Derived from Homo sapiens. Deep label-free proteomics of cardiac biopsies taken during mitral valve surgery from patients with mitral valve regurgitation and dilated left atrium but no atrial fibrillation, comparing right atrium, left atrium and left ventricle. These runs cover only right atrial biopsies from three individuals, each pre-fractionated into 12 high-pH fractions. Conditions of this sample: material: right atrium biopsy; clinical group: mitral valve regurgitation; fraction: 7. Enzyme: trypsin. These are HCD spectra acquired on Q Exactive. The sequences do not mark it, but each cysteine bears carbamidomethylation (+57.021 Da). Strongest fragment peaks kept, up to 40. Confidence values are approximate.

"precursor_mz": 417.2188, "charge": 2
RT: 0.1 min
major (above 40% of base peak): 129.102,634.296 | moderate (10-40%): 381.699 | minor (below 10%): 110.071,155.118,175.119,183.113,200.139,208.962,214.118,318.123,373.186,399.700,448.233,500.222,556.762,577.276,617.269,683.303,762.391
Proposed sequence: AKGELCR, secure
PTMs: only the fixed ones
Formula: C33H60N12O11S
Precursor mass error: +0.6 ppm
Explained intensity: 59%
Protein: Probable D-lactate dehydrogenase, mitochondrial (LDHD, Q86WU2)
Protein positions: 23-29
Observed mass: 832.423 Da
Annotation: 175.12 = y1, 183.11 = b2-17, 200.14 = b2, 318.12 = y2-17, 373.19 = y6-17^2, 381.70 = y6^2, 448.23 = y3, 577.28 = y4, 617.27 = y5-17, 634.30 = y5, 762.39 = y6